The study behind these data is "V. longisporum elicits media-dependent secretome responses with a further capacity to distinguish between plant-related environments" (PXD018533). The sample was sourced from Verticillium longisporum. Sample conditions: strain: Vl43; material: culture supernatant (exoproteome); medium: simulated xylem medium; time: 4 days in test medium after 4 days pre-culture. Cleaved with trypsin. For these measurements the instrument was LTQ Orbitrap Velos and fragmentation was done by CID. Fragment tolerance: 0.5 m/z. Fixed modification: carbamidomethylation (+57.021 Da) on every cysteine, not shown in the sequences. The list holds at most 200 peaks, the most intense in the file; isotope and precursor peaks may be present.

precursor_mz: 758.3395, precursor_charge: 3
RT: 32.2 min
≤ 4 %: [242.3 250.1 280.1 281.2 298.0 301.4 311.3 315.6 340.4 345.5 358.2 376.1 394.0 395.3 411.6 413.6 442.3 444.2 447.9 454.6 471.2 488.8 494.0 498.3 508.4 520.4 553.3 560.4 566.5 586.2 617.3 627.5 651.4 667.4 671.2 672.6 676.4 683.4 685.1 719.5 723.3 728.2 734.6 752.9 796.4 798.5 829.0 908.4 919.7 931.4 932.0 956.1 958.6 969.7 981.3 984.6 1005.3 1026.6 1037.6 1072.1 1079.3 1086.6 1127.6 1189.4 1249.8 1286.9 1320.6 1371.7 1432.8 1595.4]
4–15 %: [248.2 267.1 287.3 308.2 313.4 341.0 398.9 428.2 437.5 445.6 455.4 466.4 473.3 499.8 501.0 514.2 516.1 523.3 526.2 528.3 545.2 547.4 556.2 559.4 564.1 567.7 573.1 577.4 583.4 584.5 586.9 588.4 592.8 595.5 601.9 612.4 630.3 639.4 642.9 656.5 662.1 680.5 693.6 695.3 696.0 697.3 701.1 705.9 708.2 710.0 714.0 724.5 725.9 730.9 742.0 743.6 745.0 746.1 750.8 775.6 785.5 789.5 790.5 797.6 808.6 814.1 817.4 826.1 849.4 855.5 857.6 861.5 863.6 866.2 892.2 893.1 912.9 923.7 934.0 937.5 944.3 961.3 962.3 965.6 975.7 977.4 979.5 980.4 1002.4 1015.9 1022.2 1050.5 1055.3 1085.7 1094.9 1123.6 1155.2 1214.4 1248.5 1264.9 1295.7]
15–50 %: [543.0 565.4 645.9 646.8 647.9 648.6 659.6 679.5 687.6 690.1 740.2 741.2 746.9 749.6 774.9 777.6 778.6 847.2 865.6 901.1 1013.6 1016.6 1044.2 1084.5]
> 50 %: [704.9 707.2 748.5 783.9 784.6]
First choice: GGQTEAYASNPLM[Oxidation]EENPGYTK
Confidence: very high
Lower-ranked matches: nothing close
Modifications: oxidation on M13 | Chemical formula: C96H145N25O37S | Explained intensity: 36% | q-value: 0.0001
Explained peaks: 707.2 b7, 783.9 y14^2, 748.5 y13^2, 704.9 y12^2, 647.9 y11^2, 901.1 y16^2, 1013.6 b19^2, 865.6 b9 or y15^2, 1084.5 y9, 679.5 y6, 543.0 y9^2, 565.4 y5, 892.2 y16-H2O^2, 937.5 y8, 808.6 y7, 708.2 b7 iso1, 979.5 b10, 965.6 y17^2, 680.5 y6 iso1, 595.5 b12^2, 980.4 b10 iso1, 248.2 y2, 473.3 b5, 566.5 y5 iso1